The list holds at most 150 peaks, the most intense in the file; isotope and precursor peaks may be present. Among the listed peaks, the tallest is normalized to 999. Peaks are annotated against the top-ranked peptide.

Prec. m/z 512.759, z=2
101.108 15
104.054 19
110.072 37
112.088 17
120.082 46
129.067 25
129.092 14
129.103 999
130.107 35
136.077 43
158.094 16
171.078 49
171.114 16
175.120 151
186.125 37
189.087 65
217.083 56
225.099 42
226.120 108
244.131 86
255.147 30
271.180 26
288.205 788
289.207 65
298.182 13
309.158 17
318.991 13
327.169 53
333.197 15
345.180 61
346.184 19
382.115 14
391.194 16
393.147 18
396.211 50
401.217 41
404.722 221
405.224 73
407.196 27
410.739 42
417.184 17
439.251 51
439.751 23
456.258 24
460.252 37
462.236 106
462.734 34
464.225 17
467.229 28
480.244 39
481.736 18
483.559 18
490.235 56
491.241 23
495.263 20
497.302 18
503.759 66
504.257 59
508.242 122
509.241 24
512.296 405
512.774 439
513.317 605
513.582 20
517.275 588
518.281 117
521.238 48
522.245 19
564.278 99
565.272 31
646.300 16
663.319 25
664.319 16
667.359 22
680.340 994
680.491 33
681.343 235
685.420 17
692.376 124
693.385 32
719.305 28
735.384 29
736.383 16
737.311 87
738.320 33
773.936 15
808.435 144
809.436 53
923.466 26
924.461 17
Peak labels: y(1)+ at 175.120, y(2)+ at 288.205, y(4)+ at 460.252, y(5)+ at 517.275, y(6)+ at 680.340, y(7)+ at 808.435, y(7)++ at 404.722, y(8)+ at 923.466, y(8)++ at 462.236, b(2)+ at 217.083, b(3)+ at 345.180, b(4)+ at 508.242, b(7)+ at 737.311, y(1)-NH3+ at 158.094, y(2)-NH3+ at 271.180, y(6)-NH3+ at 663.319, y(7)-NH3++ at 396.211, b(3)-H2O+ at 327.169, b(4)-H2O+ at 490.235, b(7)-H2O+ at 719.305, b(8)-NH3++ at 417.184, a(2)+ at 189.087, a(4)+ at 480.244, prec-H2O++ at 503.759, int. DK at 244.131, int. DKY at 407.196, Imm-K at 101.108, Imm-R-NH3 at 112.088, Imm-Y at 136.077, y(2)+ 13C at 289.207, b(3)+ 13C at 346.184, y(7)++ 13C at 405.224, y(8)++ 13C at 462.734, b(4)-H2O+ 13C at 491.241, prec-H2O++ 13C at 504.257, b(4)+ 13C at 509.241, y(5)+ 13C at 518.281, y(6)-NH3+ 13C at 664.319, y(6)+ 13C at 681.343, b(7)+ 13C at 738.320, y(7)+ 13C at 809.436, y(8)+ 13C at 924.461
Proposed peptides:
* TDKYGGDLR: firm, 99%
Theoretical neutral mass: 1023.4985 Da
Intensity explained: 56%
Bond coverage: 7 of 8
Organism: Acididesulfobacillus acetoxydans
Measured neutral mass: 1023.503 Da

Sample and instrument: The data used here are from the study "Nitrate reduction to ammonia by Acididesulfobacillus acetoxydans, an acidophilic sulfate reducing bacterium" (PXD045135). The sample material stems from Acididesulfobacillus acetoxydans. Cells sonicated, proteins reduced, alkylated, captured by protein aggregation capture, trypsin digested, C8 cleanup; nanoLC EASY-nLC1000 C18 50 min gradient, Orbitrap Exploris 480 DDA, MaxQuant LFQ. Protease: trypsin. Instrument: Orbitrap Exploris 480 (fragmentation by HCD).